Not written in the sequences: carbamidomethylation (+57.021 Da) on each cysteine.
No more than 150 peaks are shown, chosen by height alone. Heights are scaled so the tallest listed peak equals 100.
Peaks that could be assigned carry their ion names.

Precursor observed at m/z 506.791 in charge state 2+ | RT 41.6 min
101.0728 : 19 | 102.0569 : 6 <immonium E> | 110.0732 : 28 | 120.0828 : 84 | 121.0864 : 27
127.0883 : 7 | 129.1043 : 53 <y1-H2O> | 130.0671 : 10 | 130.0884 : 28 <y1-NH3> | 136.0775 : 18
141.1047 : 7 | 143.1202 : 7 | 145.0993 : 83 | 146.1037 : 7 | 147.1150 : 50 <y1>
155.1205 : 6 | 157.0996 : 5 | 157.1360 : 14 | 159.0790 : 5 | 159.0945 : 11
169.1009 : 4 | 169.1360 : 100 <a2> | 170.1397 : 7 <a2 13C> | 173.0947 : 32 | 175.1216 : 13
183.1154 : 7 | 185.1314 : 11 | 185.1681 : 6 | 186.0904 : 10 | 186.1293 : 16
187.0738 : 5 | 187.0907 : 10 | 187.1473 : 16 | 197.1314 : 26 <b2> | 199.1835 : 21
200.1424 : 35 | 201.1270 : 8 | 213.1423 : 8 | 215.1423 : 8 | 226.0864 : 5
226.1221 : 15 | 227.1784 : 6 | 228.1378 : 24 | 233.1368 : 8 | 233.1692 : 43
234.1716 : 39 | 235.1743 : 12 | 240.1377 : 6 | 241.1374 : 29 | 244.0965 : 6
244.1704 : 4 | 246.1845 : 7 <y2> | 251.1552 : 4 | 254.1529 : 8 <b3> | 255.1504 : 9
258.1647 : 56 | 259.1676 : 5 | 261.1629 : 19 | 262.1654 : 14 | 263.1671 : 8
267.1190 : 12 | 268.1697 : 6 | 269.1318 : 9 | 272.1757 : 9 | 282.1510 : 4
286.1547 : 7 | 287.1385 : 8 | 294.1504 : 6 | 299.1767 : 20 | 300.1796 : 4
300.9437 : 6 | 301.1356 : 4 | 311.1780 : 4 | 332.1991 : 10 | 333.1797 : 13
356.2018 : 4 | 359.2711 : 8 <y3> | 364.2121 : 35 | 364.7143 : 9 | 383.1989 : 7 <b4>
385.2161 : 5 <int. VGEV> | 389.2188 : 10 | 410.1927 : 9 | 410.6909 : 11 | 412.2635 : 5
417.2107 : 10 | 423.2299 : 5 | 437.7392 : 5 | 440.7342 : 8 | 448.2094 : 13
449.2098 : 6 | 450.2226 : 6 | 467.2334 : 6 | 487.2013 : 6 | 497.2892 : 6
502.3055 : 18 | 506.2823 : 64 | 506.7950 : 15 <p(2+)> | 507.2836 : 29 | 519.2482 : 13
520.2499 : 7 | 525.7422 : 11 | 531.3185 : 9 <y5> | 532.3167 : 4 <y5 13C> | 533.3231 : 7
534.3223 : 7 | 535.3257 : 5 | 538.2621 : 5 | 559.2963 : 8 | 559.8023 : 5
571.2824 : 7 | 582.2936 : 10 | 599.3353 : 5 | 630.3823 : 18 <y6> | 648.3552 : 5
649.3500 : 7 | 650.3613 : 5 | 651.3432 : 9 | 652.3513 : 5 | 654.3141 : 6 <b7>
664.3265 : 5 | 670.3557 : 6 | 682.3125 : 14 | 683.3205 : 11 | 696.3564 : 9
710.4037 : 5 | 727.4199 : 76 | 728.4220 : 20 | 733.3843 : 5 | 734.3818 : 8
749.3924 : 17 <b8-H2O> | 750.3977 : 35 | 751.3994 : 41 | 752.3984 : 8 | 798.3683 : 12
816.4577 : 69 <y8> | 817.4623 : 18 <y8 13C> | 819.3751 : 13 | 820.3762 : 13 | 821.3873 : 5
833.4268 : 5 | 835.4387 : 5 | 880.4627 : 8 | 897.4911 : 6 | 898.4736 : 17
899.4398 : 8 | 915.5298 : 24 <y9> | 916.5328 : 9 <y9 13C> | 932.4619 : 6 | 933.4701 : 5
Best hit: PVGEVGDLVK [90%]
Chemical formula: C45H77N11O15 | Monoisotopic mass: 1011.5601 Da | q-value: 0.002 | Protein: DUF2187 domain-containing protein (BTBSAS_40124, A0A1D2K490) | Residues: 9-18 | Residues whose order the peaks leave open: G6-D7

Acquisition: The sample: material: bacterial cells; medium: meat simulation medium; time: exponential growth phase. Cleaved with trypsin. Acquisition: HCD on Q Exactive HF-X.